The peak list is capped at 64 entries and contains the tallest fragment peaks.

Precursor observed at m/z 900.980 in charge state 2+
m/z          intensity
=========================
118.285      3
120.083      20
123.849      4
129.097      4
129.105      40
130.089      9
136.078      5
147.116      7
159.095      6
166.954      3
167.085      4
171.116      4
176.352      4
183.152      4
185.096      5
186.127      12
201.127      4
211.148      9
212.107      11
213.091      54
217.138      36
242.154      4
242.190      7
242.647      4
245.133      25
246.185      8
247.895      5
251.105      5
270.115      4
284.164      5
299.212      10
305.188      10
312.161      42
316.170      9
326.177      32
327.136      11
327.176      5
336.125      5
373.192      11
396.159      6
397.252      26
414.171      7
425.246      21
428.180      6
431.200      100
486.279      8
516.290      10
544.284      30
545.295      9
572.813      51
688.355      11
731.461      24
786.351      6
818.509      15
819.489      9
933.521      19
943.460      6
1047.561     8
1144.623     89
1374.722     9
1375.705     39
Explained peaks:
  147.116 y1 +K
  246.185 y2 +V
  731.461 y6
  933.521 y8 +DS
  1047.561 y9 +N
  1144.623 y10 +P
  572.813 y10(2+)
  211.148 b2 +LP
  544.284 b5 +FAD
  129.105 y1-H2O
  130.089 y1-NH3
  183.152 a2
  516.290 a5
  120.083 F immonium
Potential peptides: {"LPFADIPNDSPFQIVK": "90%"}
Elemental formula: C85H129N19O24
Monoisotopic mass: 1799.9458 Da
Stretches of unproven order: L1-P2, F3-D5, D9-S10, P11-I14

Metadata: Source species: Homo sapiens. Fragmented by HCD.